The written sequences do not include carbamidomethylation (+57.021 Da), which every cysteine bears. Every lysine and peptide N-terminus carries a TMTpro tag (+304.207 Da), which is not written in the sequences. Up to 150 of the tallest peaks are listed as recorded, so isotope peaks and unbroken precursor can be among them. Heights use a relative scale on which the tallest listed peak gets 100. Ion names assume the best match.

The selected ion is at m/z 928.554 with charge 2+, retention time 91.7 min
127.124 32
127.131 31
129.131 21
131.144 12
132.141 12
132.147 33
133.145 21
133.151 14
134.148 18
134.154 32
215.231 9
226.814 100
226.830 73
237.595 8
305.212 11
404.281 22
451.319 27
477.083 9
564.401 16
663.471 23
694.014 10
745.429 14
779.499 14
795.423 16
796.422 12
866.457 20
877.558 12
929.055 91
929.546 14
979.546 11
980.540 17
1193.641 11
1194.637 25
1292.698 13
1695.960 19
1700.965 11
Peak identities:
y1: 451.32
y2: 564.40
y3: 663.47
y5: 877.56
b1: 404.28
b4: 795.42
b5: 866.46
b6: 979.55
b8: 1193.64
b9: 1292.70
whole tag: 305.21
reporter: 127.12
reporter: 127.13
reporter: 129.13
reporter: 131.14
reporter: 132.14
reporter: 132.15
reporter: 133.15
reporter: 133.15
reporter: 134.15
reporter: 134.15
b4 M+1: 796.42
Match: VFEDAIVDVLK
Confidence: 99%
Mods: only the fixed ones
Chemical formula: C74[13C]14H144N14[15N]4O24
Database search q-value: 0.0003
From protein: Octanoyltransferase (lipB, Q6MPS6)
Location: 107-117
Neutral mass: 1855.093 Da
Stretches of unproven order: F2-D4, V7-D8

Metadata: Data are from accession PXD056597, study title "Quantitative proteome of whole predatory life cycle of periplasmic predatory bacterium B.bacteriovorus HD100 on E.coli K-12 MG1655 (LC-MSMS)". The sample comes from Bdellovibrio bacteriovorus HD100. Recorded for this sample: strain: HD100 and K-12 MG1655; material: cell pellet; genotype: wild type; medium: Ca/HEPES buffer. For digestion, trypsin was used. Mass spectrometer: Orbitrap Fusion Lumos.